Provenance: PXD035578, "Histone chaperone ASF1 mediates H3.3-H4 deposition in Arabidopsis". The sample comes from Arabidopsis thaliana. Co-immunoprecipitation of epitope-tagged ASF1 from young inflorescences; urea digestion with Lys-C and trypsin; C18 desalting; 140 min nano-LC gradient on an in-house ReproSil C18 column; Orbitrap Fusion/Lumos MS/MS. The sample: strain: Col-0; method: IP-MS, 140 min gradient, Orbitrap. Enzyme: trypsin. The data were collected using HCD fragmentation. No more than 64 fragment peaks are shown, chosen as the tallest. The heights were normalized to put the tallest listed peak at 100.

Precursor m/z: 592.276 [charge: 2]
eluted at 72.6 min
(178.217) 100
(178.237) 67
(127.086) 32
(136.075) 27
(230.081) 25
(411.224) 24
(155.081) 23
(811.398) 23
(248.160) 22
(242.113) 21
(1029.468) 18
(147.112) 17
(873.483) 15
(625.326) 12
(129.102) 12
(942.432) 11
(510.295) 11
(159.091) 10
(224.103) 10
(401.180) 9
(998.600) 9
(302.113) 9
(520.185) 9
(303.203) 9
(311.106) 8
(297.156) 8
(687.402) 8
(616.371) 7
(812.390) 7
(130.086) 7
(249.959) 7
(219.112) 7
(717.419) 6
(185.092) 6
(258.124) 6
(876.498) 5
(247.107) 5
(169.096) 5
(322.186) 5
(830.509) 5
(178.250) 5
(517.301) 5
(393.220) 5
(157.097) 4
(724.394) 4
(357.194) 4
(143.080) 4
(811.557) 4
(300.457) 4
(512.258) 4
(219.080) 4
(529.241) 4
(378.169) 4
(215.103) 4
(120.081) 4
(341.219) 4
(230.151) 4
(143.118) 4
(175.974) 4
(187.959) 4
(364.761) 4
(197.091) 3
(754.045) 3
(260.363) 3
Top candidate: GPSMWDVYTK
Conf.: 99%
Other possibilities: none
Monoisotopic mass: 1182.5379 Da
Intensity explained: 42%
Bond coverage: 8 of 9
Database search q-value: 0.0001
Observed mass: 1182.537 Da
Interpreted peaks:
a2 127.09
Y immonium 136.08
y3 411.22
b2 155.08
y6 811.40
y2 248.16
b3 242.11
y8 1029.47
y1 147.11
y5 625.33
y1-H2O 129.10
y7 942.43
y4 510.30
W immonium 159.09
b3-H2O 224.10
WDV internal 401.18
SMWD internal 520.19
y1-NH3 130.09
y2-H2O 230.15
Probably co-isolated: YM(ox)WAVVDGVK (2+, m/z 592.29): y3 303.20, b2 311.11, y5 517.30, y7 687.40, y8 873.48